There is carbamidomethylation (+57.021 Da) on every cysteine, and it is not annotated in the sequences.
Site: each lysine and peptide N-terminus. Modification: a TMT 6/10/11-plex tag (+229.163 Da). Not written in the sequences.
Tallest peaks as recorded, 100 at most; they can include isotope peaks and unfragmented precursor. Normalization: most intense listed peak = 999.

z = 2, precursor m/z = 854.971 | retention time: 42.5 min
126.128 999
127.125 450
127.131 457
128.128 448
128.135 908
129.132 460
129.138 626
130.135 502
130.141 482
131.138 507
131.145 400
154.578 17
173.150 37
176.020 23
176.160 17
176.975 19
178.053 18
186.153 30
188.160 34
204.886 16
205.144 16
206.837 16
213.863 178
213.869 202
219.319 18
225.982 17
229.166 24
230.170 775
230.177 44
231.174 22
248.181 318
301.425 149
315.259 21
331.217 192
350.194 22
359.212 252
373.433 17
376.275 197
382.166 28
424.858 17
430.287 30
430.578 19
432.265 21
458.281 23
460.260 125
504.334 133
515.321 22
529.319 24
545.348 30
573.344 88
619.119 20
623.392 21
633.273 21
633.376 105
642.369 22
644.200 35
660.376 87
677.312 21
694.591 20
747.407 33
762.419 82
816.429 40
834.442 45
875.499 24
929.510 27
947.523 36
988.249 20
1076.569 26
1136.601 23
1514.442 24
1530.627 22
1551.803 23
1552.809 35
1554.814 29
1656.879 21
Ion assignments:
126.128 → tag reporter
128.135 → tag reporter
230.170 → tag ion
129.138 → tag reporter
131.138 → tag reporter
130.135 → tag reporter
130.141 → tag reporter
129.132 → tag reporter
127.131 → tag reporter
127.125 → tag reporter
128.128 → tag reporter
131.145 → tag reporter
359.212 → b(1)
376.275 → y(1)
331.217 → a(1)
504.334 → y(2)
460.260 → b(2)
633.376 → y(3)
573.344 → b(3)
660.376 → b(4)
762.419 → y(4)
834.442 → b(6)
816.429 → b(6)-H2O
947.523 → b(7)
747.407 → b(5)
545.348 → a(3)
929.510 → b(7)-H2O
1076.569 → b(8)
875.499 → y(5)
1136.601 → y(8)
642.369 → b(4)-H2O
231.174 → tag ion iso1
432.265 → a(2)
Best match: ETLSSSLEEQK
ID confidence: 99%
Could also be: -
Molecular formula: C67[13C]8H127N15[15N]2O27
Calculated mass: 1707.9296 Da
Share of listed intensity explained: 83%
Cleavages seen: 10 of 10
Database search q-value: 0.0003
Organism: Mus musculus
Precursor neutral mass: 1707.927 Da
Residues the ladder does not order: none

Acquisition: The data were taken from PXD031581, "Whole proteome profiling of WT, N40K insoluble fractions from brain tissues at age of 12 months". Species: Mus musculus. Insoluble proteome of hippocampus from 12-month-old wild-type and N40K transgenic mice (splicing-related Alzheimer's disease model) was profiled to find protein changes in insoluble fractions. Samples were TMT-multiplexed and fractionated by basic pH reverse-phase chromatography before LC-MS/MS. Recorded for this sample: run type: fraction series; material: hippocampus; time: 12 months of age; extract: RIPA-insoluble fraction (8 M urea, 2% SDS); tmt mix: wild type and N40K transgenic; fraction: 29. Digestion protease: trypsin. MS instrument: Q Exactive HF | fragmentation: HCD.